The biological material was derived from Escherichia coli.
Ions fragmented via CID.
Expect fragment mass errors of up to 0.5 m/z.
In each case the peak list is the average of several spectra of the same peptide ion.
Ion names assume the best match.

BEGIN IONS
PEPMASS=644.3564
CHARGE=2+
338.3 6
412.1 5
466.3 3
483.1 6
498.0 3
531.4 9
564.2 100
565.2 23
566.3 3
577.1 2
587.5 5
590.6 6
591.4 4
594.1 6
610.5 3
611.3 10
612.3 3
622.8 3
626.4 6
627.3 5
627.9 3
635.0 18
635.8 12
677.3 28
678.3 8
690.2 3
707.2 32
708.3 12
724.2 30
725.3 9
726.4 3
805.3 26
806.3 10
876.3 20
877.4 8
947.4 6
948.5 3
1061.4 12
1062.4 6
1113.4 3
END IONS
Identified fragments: y4 (564.2); y5 +I (677.3); y6 +Q (805.3); y7 +A (876.3); y8 +A (947.4); y9 +N (1061.4); y9^2+ (531.4); b4 (412.1); b5 +A (483.1); b6 +Q (611.3); b7 +I (724.2); b10 +PEY (1113.4); b5-17 (466.3); y4 isotope (565.2); b6 isotope (612.3); y5 isotope (678.3); b7 isotope (725.3); y6 isotope (806.3); y7 isotope (877.4); y8 isotope (948.5); y9 isotope (1062.4)
Best match: ILNAAQIPEYR - 99%
Molecular formula: C58H94N16O17
Monoisotopic mass: 1286.6983 Da
Intensity explained: 71%
Source protein: Transaldolase B (talB, P0A870)
Protein positions: 39-49